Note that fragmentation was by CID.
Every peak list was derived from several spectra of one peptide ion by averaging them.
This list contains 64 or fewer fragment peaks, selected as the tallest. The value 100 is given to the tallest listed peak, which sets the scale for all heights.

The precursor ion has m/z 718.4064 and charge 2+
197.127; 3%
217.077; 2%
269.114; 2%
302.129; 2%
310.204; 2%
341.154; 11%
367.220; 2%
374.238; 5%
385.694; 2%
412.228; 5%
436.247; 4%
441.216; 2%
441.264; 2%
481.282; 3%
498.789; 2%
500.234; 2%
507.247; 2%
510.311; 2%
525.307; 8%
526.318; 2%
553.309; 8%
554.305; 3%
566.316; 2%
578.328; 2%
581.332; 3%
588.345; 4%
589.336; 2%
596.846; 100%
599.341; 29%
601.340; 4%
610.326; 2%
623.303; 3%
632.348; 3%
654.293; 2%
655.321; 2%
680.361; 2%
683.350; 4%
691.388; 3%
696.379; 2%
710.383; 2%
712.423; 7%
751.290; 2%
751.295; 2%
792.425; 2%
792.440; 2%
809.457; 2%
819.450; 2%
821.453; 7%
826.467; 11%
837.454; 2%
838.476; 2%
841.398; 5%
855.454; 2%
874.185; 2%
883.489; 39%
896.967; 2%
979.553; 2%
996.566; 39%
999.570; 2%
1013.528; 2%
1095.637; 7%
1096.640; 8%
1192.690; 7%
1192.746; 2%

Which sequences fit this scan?
1) GWPVLGNLPQVGAK (prob. 99%)

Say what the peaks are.
int(PV) at 197.127, int(PVL) at 310.204, b3 at 341.154, y4 at 374.238, y10(2+) at 498.789, a5 at 525.307, a5 isotope at 526.318, b5 at 553.309, b5 isotope at 554.305, y12-NH3(2+) at 588.345, y12(2+) at 596.846, y6 at 599.341, b6 at 610.326, y7 at 712.423, y8-NH3 at 809.457, b8-H2O at 819.450, y8 at 826.467, b8 at 837.454, y9 at 883.489, y10-NH3 at 979.553, y10 at 996.566, y11 at 1095.637, y11 isotope at 1096.640, y12 at 1192.690

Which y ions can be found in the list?
y4, y6, y7, y8, y9, y10, y11 and y12.

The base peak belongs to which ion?
mz=596.846; ion=y12(2+); description=the last 12 residues (PVLGNLPQVGAK), charge 2+

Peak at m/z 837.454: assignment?
What appears at m/z 837.454 is b8, namely the first 8 residues (GWPVLGNL), charge 1+.